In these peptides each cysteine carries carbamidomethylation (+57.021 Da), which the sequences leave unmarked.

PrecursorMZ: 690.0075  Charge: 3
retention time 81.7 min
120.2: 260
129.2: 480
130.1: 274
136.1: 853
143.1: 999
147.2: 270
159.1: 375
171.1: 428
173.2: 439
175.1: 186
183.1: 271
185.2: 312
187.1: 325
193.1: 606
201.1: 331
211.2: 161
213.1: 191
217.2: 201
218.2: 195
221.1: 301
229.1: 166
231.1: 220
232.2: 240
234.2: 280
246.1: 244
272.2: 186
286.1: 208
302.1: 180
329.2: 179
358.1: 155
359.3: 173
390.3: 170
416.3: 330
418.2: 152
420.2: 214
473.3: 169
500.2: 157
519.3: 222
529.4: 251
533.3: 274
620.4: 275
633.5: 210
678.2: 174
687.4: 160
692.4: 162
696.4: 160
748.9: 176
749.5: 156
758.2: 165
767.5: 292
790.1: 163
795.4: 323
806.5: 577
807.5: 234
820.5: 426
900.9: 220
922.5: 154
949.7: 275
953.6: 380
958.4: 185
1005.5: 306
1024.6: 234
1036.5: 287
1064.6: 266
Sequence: GLDDATTEKLADAFTEGVSK (99%)
Chemical formula: C88H142N22O35 | Calculated monoisotopic mass: 2067.0008 Da | Matched intensity: 32% | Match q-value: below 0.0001 | Source protein: 3-ketosteroid-9-alpha-monooxygenase, oxygenase component (kshA, A0R4R3) | Protein positions: 278-297 | Species: Mycolicibacterium smegmatis | Observed mass: 2067.001 Da
Ions assigned: 120.2 -> F immonium; 129.2 -> y1-H2O+; 143.1 -> a2+; 147.2 -> y1+; 171.1 -> b2+; 217.2 -> y2-NH3+; 234.2 -> y2+; 286.1 -> b3+; 390.3 -> y4+; 519.3 -> y5+; 533.3 -> y15+++; 620.4 -> y6+; 633.5 -> y12++ or y18+++; 767.5 -> y7+; 790.1 -> y15-H2O++; 949.7 -> y18++; 953.6 -> y9+; 1024.6 -> y10+

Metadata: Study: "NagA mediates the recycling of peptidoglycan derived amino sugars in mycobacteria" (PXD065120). The sample under study is from Mycolicibacterium smegmatis. Sample details: material: whole cells; medium: Middlebrook 7H9; time: mid-exponential phase (OD600 0.8); genotype: wild type. Protease: trypsin. Data acquired on Orbitrap Fusion. Fragment tolerance: 0.5 m/z.